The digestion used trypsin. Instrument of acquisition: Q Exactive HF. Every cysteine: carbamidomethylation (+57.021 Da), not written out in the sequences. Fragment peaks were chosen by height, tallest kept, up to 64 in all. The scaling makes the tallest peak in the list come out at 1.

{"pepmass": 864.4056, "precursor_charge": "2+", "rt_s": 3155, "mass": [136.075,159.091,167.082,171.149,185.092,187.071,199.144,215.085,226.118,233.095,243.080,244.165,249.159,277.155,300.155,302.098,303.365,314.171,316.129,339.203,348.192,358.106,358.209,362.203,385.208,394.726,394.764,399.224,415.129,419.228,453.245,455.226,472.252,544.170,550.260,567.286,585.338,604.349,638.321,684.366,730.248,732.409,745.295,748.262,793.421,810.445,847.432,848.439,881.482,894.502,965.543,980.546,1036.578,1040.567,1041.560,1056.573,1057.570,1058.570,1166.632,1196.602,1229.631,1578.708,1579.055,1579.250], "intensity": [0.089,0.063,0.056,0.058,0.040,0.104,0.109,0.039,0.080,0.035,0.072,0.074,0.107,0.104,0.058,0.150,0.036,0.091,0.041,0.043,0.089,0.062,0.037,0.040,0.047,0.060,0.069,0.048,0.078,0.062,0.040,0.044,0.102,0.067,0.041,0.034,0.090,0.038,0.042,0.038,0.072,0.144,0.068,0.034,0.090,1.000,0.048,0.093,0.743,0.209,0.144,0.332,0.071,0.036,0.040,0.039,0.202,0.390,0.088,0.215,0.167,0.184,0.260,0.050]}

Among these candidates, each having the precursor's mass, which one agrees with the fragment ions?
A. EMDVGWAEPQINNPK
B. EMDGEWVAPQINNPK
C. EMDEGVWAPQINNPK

B; EMDGEWVAPQINNPK.

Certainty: 99%
Peak identities: 159.091 [imm W], 187.071 [internal-GE], 226.118 [internal-PQ], 233.095 [a2+], 243.080 [b2-H2O+], 244.165 [y2+], 302.098 [internal-DGE], 316.129 [internal-EW], 339.203 [internal-PQI], 358.106 [b3-H2O+], 358.209 [y3+], 415.129 [b4-H2O+], 453.245 [internal-PQIN], 455.226 [y4-NH3+], 472.252 [y4+], 544.170 [b5-H2O+], 567.286 [internal-PQINN], 585.338 [y5+], 730.248 [b6-H2O+], 748.262 [b6+], 793.421 [y7-NH3+], 810.445 [y7+], 881.482 [y8+], 980.546 [y9+], 1166.632 [y10+]
Further peaks fit a co-eluting peptide: VVDALGNPIDGAGAINTK (2+, m/z 862.96): 199.144 [b2+], 314.171 [b3+], 362.203 [y3+], 385.208 [b4+], 1056.573 [y11+]